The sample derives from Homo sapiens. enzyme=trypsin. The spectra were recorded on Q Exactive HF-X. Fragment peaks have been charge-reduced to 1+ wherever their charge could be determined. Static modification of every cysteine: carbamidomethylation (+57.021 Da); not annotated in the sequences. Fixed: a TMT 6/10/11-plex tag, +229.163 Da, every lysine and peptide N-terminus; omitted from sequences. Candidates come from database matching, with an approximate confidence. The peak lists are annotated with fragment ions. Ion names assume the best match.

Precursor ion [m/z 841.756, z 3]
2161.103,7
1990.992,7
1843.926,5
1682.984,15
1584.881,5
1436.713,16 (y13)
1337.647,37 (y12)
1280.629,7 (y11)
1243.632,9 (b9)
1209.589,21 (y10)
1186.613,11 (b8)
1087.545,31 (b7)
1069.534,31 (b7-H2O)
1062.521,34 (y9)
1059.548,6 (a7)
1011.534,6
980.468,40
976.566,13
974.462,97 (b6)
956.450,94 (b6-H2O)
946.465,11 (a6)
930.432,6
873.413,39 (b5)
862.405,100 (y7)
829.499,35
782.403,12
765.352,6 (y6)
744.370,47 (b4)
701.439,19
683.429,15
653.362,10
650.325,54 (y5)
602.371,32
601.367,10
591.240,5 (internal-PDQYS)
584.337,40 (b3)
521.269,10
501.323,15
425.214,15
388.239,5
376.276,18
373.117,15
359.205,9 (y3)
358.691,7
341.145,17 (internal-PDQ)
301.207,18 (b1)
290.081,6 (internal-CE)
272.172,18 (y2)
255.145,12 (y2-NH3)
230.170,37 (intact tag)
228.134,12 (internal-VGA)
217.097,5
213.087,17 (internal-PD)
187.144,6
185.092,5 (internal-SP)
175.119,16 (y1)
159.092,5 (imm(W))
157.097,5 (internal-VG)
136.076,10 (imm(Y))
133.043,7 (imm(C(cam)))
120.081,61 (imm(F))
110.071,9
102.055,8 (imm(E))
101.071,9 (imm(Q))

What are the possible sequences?
APWCETIVGAFSLPDQYSPR
Chance of being right: 0.99

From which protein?
Sulfotransferase 2B1 (SULT2B1, O00204), residues 101 to 120.

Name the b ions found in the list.
b1, b3, b4, b5, b6, b7, b8 and b9.